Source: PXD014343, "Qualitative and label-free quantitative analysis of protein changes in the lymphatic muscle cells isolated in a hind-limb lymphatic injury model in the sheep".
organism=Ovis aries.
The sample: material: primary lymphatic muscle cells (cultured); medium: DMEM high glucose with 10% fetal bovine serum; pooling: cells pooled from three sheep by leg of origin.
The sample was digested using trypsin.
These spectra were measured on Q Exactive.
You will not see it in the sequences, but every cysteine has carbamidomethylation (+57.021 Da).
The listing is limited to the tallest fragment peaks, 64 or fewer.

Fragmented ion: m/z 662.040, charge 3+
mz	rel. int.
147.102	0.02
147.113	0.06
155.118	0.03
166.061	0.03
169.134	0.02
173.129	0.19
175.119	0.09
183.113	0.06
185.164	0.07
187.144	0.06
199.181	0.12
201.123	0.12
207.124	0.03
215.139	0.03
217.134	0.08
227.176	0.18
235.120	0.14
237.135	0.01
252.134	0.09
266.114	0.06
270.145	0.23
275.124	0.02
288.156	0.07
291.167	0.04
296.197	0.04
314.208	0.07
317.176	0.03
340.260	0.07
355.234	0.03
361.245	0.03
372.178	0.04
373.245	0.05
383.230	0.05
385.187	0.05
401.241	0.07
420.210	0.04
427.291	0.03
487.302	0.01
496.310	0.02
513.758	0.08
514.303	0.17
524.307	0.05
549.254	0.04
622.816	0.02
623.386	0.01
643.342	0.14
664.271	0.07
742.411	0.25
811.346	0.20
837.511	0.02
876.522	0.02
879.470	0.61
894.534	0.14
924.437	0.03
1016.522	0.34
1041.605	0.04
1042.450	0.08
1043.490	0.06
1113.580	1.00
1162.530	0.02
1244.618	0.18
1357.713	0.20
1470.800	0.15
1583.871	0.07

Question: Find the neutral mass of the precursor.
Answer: First m/z − 1.00728, then × 3: 1983.098 Da.

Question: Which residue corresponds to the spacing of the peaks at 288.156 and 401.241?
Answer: Measured gap 113.085 versus residue mass 113.084: a match to leucine or isoleucine (L/I).

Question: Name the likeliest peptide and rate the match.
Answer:
1. LSSLIIIMPHHVEPLER (99%)

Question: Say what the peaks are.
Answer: 175.119 -> y_1, 514.303 -> y_4, 643.342 -> y_5, 742.411 -> y_6, 879.470 -> y_7, 1016.522 -> y_8, 1113.580 -> y_9, 1244.618 -> y_10, 622.816 -> y_10^2+, 1357.713 -> y_11, 1583.871 -> y_13, 201.123 -> b_2, 288.156 -> b_3, 401.241 -> b_4, 1470.800 -> b_13, 183.113 -> b_2-H2O, 270.145 -> b_3-H2O, 383.230 -> b_4-H2O, 496.310 -> b_5-H2O, 173.129 -> a_2, 373.245 -> a_4, 199.181 -> int. LI-CO, 207.124 -> int. PH-CO, 227.176 -> int. LI, 235.120 -> int. PH, 237.135 -> int. HV, 275.124 -> int. HH, 296.197 -> int. SLI-H2O, 314.208 -> int. SLI, 340.260 -> int. LII, 372.178 -> int. PHH, 427.291 -> int. SLII